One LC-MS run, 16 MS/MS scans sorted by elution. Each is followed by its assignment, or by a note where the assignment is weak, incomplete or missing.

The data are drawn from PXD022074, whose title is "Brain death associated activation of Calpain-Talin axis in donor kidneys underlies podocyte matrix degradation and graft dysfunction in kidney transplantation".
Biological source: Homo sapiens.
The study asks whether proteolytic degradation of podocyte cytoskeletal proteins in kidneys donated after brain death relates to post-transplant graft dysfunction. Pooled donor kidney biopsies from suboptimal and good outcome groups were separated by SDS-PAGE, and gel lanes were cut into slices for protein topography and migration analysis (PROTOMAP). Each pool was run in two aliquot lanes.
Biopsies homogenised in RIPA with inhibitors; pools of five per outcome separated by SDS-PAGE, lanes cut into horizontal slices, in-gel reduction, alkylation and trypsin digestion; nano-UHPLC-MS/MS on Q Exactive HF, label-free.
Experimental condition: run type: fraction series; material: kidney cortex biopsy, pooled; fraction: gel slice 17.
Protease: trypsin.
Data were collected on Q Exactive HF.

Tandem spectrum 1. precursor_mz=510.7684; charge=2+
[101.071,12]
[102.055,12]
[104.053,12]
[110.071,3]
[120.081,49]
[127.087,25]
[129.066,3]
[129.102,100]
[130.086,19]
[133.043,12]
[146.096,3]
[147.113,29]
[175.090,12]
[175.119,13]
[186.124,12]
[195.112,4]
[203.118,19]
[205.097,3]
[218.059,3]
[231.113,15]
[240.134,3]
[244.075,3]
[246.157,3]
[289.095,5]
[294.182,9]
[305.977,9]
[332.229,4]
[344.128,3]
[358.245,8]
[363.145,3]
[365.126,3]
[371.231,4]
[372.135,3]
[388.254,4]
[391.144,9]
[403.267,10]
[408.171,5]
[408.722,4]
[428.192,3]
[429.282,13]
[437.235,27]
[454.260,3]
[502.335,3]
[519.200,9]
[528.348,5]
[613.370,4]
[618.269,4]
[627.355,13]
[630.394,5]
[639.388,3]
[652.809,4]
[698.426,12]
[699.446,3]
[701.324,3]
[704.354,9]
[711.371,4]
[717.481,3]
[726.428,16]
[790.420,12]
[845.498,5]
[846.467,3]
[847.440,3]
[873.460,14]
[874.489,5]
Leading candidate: (+26.02)-FGC(+57.02)QVAGKK
Certainty: outside chance, 35%
Also possible: other (favoured, 65%)
Marked peaks: [(101.071, "imm. Q"), (120.081, "imm. F"), (129.102, "y1-H2O"), (130.086, "y1-NH3"), (133.043, "imm. C(cam)"), (146.096, "a1"), (147.113, "y1"), (203.118, "a2"), (231.113, "b2"), (332.229, "y3"), (363.145, "a3"), (391.144, "b3"), (403.267, "y4"), (502.335, "y5"), (519.200, "b4"), (613.370, "y6-NH3"), (618.269, "b5"), (630.394, "y6"), (790.420, "y7"), (847.440, "y8")]

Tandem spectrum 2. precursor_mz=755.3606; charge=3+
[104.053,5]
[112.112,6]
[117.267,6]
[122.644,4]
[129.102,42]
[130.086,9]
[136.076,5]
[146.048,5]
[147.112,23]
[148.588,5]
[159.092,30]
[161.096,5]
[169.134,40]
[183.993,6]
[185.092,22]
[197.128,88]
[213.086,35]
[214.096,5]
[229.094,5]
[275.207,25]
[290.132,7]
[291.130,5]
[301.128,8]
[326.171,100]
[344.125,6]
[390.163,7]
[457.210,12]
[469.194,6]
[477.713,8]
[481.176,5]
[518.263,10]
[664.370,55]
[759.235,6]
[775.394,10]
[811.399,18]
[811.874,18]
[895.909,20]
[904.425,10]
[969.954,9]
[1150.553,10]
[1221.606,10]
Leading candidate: (+26.02)-LGEMWNNTAADDKQPYEKK
Certainty: probable, 85%
Also possible: other (outside chance, 15%)
Intensity explained: 77%
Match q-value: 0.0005
Residues whose order the peaks leave open: L1-G2, N6-A9, A10-Q14, P15-E17
Marked peaks: [(104.053, "imm. M"), (112.112, "a1"), (129.102, "y1-H2O"), (130.086, "y1-NH3"), (136.076, "imm. Y"), (147.112, "y1"), (159.092, "imm. W"), (169.134, "a2"), (197.128, "b2"), (229.094, "NN internal"), (275.207, "y2"), (301.128, "WN internal"), (326.171, "b3"), (390.163, "PYE internal"), (457.210, "b4"), (518.263, "PYEK internal"), (664.370, "y5"), (775.394, "y6-NH3"), (811.399, "y14^2"), (895.909, "y15-NH3^2"), (904.425, "y15^2"), (969.954, "y16^2"), (1221.606, "y10")]

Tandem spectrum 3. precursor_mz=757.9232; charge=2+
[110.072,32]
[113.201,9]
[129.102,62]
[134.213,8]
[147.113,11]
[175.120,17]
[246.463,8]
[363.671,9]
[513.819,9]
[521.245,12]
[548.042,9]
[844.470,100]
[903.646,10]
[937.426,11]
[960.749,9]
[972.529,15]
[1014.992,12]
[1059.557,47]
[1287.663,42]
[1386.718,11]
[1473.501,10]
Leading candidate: KVDLSQPLIATC(+71.04)R
Certainty: favoured, 70%
Also possible: other (outside chance, 30%)
Marked peaks: [(175.120, "y1"), (521.245, "y4"), (844.470, "y7"), (972.529, "y8"), (1059.557, "y9"), (1287.663, "y11"), (1386.718, "y12")]

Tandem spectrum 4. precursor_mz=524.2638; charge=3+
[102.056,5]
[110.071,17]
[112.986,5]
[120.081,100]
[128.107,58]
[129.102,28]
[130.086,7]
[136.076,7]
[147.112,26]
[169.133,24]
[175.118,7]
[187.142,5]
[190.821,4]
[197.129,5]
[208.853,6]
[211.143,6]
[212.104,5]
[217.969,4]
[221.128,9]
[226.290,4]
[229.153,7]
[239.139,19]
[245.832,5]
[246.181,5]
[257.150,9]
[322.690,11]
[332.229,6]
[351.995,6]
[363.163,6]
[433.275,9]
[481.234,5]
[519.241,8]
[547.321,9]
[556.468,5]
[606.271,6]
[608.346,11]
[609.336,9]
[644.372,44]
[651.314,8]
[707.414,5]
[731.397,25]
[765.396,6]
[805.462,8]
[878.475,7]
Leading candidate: (+42.01)-LTFDSSFSPNTGKK
Certainty: probable, 90%
Intensity explained: 68%
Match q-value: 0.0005
Residues whose order the peaks leave open: L1-T2, F3-D4, G12-K13
Marked peaks: [(120.081, "imm. F"), (128.107, "a1"), (129.102, "y1-H2O"), (130.086, "y1-NH3"), (147.112, "y1"), (212.104, "PN internal"), (229.153, "a2"), (239.139, "b2-H2O"), (257.150, "b2"), (322.690, "y6^2"), (332.229, "y3"), (433.275, "y4"), (519.241, "b4"), (547.321, "y5"), (606.271, "b5"), (644.372, "y6"), (731.397, "y7"), (878.475, "y8")]

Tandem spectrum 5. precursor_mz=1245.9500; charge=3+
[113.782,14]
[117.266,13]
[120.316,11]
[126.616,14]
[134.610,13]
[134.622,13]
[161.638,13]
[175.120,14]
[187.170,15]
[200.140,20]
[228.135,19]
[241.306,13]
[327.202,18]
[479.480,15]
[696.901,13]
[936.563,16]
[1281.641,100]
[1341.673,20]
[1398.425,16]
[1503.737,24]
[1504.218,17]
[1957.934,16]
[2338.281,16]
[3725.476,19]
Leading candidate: NLVSWESQTQPQVQVQDEEITEDDLRLIHER picked at isotope +1
Certainty: uncertain, 60%
Also possible: other (uncertain, 40%)
Marked peaks: [(175.120, "y1"), (200.140, "a2"), (228.135, "b2"), (327.202, "b3"), (936.563, "y7"), (1281.641, "y21^2"), (1503.737, "y25^2")]

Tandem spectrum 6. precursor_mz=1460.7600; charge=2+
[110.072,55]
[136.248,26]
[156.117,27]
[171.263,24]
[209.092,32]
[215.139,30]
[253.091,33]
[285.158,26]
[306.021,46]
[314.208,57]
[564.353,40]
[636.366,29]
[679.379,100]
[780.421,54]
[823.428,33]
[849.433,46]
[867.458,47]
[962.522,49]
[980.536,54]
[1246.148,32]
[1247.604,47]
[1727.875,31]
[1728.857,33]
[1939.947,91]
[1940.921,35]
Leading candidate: TIVLHDTSLPDVSATDFEKVDLTQFK picked at isotope +1
Certainty: probable, 90%
Intensity explained: 66%
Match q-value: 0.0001
Residues whose order the peaks leave open: T1-I2, L4-H5, P10-D11, V12-D21, L22-K26
Marked peaks: [(110.072, "imm. H"), (215.139, "b2"), (253.091, "HD internal"), (314.208, "b3"), (564.353, "b5"), (636.366, "y5"), (679.379, "b6"), (780.421, "b7"), (849.433, "b8-H2O"), (867.458, "b8"), (962.522, "b9-H2O"), (980.536, "b9"), (1727.875, "y15"), (1939.947, "y17")]

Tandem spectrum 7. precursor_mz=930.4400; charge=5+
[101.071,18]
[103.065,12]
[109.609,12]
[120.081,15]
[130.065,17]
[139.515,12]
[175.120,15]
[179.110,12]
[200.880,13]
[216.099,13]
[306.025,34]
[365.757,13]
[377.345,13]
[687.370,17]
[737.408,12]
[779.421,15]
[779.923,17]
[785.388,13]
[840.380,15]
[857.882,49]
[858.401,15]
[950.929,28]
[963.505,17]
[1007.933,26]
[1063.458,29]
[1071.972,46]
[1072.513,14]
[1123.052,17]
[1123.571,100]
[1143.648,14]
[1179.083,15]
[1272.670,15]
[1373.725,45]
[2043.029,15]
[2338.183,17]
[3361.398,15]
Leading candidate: QREEQLVSFDSHEEWNQMQSQEDEVAITEQDLELIKER picked at isotope +2
Certainty: probable, 85%
Also possible: other (outside chance, 15%)
Intensity explained: 50%
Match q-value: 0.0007
Residues whose order the peaks leave open: Q1-E14, M18-Q19, S20-V25, A26-I27, Q30-E37
Marked peaks: [(101.071, "a1"), (120.081, "imm. F"), (175.120, "y1"), (216.099, "QS internal"), (687.370, "y11^2"), (779.421, "y13^2"), (779.923, "y13^2+i"), (857.882, "b14^2"), (950.929, "b15^2"), (1007.933, "b16^2"), (1063.458, "b17-NH3^2"), (1071.972, "b17^2"), (1123.052, "y19^2"), (1143.648, "y9"), (1272.670, "y10"), (1373.725, "y11")]

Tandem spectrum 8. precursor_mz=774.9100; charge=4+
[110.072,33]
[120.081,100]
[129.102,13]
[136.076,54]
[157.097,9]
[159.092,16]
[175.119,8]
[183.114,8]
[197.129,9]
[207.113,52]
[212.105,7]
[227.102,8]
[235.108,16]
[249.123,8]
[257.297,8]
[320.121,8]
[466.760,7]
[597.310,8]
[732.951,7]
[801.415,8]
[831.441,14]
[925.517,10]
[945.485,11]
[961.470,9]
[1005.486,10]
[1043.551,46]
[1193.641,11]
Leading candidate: AYSPELIVHPVLDSPNAVHEVEKWLPR picked at isotope +1
Certainty: probable, 90%
Intensity explained: 59%
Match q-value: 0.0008
Residues whose order the peaks leave open: A1-Y2, P4-H9, P10-V11, L12-D13, S14-V18, H19-P26
Marked peaks: [(110.072, "imm. H"), (136.076, "imm. Y"), (159.092, "imm. W"), (175.119, "y1"), (197.129, "PV internal"), (207.113, "a2"), (212.105, "PN internal"), (227.102, "PE internal"), (235.108, "b2"), (831.441, "y14^2"), (925.517, "y24^3"), (945.485, "y16^2"), (1043.551, "y18^2"), (1193.641, "y9")]

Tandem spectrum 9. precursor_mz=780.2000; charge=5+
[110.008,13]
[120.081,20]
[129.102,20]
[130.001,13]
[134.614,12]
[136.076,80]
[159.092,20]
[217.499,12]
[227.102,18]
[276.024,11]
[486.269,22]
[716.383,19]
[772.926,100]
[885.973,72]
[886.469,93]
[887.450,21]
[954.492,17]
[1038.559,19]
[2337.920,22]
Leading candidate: RLDDSLLYLRDALPEYSTFDVN(+0.98)MKPVVQEPNQK picked at isotope +2
Certainty: uncertain, 45%
Also possible: RLDDSLLYLRDALPEYSTFDVNMKPVVQEPNQK picked at isotope +3 (outside chance, 15%); other (uncertain, 40%)
Marked peaks, assuming the first: [(120.081, "imm. F"), (129.102, "y1-H2O"), (136.076, "imm. Y"), (227.102, "PE internal"), (486.269, "y4"), (716.383, "b12^2"), (772.926, "b13^2"), (885.973, "b15^2"), (886.469, "b15^2+i"), (887.450, "y15^2"), (1038.559, "y9")]

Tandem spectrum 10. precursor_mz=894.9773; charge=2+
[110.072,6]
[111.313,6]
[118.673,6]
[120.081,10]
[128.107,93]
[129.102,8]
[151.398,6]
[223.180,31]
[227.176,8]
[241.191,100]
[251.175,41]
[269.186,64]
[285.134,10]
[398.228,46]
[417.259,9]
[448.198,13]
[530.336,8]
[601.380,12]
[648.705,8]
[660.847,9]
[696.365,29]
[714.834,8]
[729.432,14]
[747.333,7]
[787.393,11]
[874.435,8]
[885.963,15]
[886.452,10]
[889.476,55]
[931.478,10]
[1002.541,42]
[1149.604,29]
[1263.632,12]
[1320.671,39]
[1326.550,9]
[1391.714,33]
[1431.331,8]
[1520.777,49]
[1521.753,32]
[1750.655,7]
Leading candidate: (+42.01)-LLEAGNFIC(+57.02)QALNRK
Certainty: favoured, 80%
Also possible: other (outside chance, 20%)
Marked peaks: [(120.081, "imm. F"), (128.107, "a1"), (129.102, "y1-H2O"), (241.191, "a2"), (251.175, "b2-H2O"), (269.186, "b2"), (398.228, "b3"), (417.259, "y3"), (530.336, "y4"), (601.380, "y5"), (660.847, "y11^2"), (696.365, "y12^2"), (729.432, "y6"), (787.393, "b7"), (885.963, "precursor-H2O^2"), (886.452, "precursor-NH3^2"), (889.476, "y7"), (1002.541, "y8"), (1149.604, "y9"), (1320.671, "y11"), (1391.714, "y12"), (1520.777, "y13")]

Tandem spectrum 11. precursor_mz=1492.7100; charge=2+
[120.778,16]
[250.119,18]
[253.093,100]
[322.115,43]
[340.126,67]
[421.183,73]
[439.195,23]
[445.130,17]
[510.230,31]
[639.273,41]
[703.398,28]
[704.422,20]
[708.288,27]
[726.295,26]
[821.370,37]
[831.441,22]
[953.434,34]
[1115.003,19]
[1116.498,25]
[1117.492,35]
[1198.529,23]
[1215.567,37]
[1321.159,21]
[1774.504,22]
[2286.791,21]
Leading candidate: DHSVAESLNYVASWNMSM(+15.99)LQTQDLVK picked at isotope +2
Certainty: uncertain, 50%
Also possible: DHSVAESLNYVASWNM(+15.99)SMLQTQDLVK picked at isotope +2 (outside chance, 35%); other (outside chance, 15%)
Marked peaks, assuming the first: [(253.093, "b2"), (322.115, "b3-H2O"), (340.126, "b3"), (421.183, "b4-H2O"), (439.195, "b4"), (510.230, "b5"), (639.273, "b6"), (703.398, "y6"), (708.288, "b7-H2O"), (726.295, "b7"), (821.370, "b8-H2O"), (953.434, "b9"), (1116.498, "b10"), (1117.492, "b10+i"), (1198.529, "b11-NH3"), (1215.567, "b11")]

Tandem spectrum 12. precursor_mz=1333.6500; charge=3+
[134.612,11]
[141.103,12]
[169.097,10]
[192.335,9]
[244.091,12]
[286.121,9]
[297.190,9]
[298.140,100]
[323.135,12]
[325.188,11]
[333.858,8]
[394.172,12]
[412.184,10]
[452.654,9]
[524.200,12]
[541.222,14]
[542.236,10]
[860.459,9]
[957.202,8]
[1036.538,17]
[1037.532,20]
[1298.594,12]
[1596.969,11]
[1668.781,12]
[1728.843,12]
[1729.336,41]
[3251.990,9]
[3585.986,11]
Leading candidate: ENPAEPGAVTGSATVTAFWQSLLAC(+57.02)C(+57.02)QLPSRPGIHLC(+57.02) picked at isotope +3
Certainty: uncertain, 45%
Also possible: ENPAEPGAVTGSATVTAFWQ(+0.98)SLLAC(+57.02)C(+57.02)QLPSRPGIHLC(+57.02) picked at isotope +2 (outside chance, 10%); other (uncertain, 45%)
Marked peaks, assuming the first: [(244.091, "b2"), (298.140, "PAE internal"), (323.135, "b3-H2O"), (325.188, "PGAV internal"), (394.172, "b4-H2O"), (412.184, "b4"), (524.200, "b5-NH3"), (541.222, "b5"), (1036.538, "y9"), (1668.781, "y14")]

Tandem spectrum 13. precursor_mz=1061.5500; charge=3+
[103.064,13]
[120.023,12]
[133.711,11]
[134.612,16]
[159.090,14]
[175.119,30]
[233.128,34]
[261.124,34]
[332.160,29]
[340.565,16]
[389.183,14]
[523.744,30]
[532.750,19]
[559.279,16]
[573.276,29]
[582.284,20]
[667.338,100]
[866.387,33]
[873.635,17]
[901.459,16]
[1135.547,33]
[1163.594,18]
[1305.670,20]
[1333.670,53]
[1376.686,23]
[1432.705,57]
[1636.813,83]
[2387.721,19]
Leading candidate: TLYHGFM(+15.99)PTVLGVIPYAGLSFFTYETLK picked at isotope +1
Certainty: probable, 90%
Intensity explained: 79%
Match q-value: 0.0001
Residues whose order the peaks leave open: T1-M7, P8-T9, L11-G12, P15-Y16, G18-L19, S20-F21, F22-K28
Marked peaks: [(233.128, "PY-CO internal"), (261.124, "PY internal"), (332.160, "PYA internal"), (389.183, "PYAG internal"), (523.744, "b9-H2O^2"), (532.750, "b9^2"), (559.279, "y9-H2O^2"), (573.276, "b10-H2O^2"), (582.284, "b10^2"), (667.338, "b12^2"), (866.387, "b7"), (901.459, "y7"), (1135.547, "y9"), (1305.670, "y11"), (1333.670, "b12"), (1376.686, "y12"), (1432.705, "b13"), (1636.813, "y14")]

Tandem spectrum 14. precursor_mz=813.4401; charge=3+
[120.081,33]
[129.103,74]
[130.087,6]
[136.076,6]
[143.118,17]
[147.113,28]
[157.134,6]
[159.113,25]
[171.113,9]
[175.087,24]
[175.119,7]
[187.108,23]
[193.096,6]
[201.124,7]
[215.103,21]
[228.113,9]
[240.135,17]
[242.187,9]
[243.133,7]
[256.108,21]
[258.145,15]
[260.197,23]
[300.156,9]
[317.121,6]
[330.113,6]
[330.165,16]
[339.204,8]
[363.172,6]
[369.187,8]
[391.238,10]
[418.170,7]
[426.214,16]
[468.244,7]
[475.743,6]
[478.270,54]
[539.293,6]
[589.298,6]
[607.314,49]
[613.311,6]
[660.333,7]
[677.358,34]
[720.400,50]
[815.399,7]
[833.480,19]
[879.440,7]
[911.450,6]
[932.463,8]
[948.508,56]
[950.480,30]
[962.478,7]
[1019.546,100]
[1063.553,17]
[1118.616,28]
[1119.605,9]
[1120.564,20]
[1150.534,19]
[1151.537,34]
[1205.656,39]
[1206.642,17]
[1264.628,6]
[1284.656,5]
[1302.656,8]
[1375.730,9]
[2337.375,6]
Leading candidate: LKGYTNW(+15.99)AIGLSVADLIESMLK
Certainty: probable, 90%
Intensity explained: 70%
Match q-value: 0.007
Residues whose order the peaks leave open: L1-K2, G3-N6, G10-L11
Marked peaks: [(129.103, "y1-H2O"), (130.087, "y1-NH3"), (136.076, "imm. Y"), (143.118, "IG-CO internal"), (147.113, "y1"), (159.113, "SV-CO internal"), (171.113, "IG internal"), (187.108, "SV internal"), (201.124, "LS internal"), (240.135, "GLS-H2O internal"), (242.187, "b2"), (243.133, "IE internal"), (258.145, "GLS internal"), (260.197, "y2"), (300.156, "ADL internal"), (330.165, "IES internal"), (391.238, "y3"), (418.170, "TNW(+15.99) internal"), (475.743, "b8^2"), (478.270, "y4"), (589.298, "y5-H2O"), (607.314, "y5"), (660.333, "b6-NH3"), (677.358, "b6"), (720.400, "y6"), (833.480, "y7"), (879.440, "b7"), (932.463, "b8-H2O"), (948.508, "y8"), (950.480, "b8"), (1019.546, "y9"), (1063.553, "b9"), (1118.616, "y10"), (1205.656, "y11")]

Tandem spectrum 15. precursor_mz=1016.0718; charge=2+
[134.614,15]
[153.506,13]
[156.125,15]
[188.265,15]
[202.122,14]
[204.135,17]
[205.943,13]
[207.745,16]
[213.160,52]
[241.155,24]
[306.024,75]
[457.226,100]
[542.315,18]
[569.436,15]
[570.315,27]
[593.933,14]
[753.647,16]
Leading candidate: (+26.02)-TITDIVLNGTAFVTLEIGK
Certainty: uncertain, 40%
Also possible: other (uncertain, 60%)
Marked peaks: [(204.135, "y2"), (213.160, "a2"), (241.155, "b2"), (457.226, "b4"), (542.315, "y5-NH3"), (570.315, "b5")]

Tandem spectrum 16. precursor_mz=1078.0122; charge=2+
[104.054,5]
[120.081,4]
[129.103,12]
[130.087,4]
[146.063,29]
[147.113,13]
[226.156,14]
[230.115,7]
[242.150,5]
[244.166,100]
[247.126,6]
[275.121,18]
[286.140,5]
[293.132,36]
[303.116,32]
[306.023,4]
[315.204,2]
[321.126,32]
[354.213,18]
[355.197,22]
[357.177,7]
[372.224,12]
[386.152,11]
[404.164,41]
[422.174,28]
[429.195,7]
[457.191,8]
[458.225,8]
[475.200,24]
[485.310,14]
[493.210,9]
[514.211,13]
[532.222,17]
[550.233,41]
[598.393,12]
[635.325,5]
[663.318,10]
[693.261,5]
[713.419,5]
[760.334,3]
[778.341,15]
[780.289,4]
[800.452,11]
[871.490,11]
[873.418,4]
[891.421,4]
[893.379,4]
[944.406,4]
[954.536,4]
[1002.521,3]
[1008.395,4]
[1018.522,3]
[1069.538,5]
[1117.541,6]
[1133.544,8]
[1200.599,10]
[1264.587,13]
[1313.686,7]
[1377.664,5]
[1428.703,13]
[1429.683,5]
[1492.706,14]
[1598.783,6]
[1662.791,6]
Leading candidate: (+42.01)-MFTAGIDLMDM(+15.99)ASDILQPK
Certainty: favoured, 75%
Also possible: (+42.01)-MFTAGIDLM(+15.99)DMASDILQPK (outside chance, 10%); other (outside chance, 15%)
Marked peaks, assuming the first: [(104.054, "imm. M"), (120.081, "imm. F"), (129.103, "y1-H2O"), (130.087, "y1-NH3"), (146.063, "a1"), (147.113, "y1"), (226.156, "y2-H2O"), (230.115, "TAG internal"), (242.150, "LQ internal"), (244.166, "y2"), (286.140, "GID internal"), (293.132, "a2"), (303.116, "b2-H2O"), (321.126, "b2"), (354.213, "y3-H2O"), (355.197, "y3-NH3"), (357.177, "AGID internal"), (372.224, "y3"), (404.164, "b3-H2O"), (422.174, "b3"), (475.200, "b4-H2O"), (485.310, "y4"), (493.210, "b4"), (532.222, "b5-H2O"), (550.233, "b5"), (598.393, "y5"), (635.325, "a6"), (663.318, "b6"), (713.419, "y6"), (760.334, "b7-H2O"), (778.341, "b7"), (800.452, "y7"), (871.490, "y8"), (873.418, "b8-H2O"), (891.421, "b8"), (1018.522, "y9"), (1133.544, "y10"), (1200.599, "y11-CH4SO"), (1264.587, "y11"), (1377.664, "y12"), (1428.703, "y13-CH4SO"), (1492.706, "y13"), (1662.791, "y15")]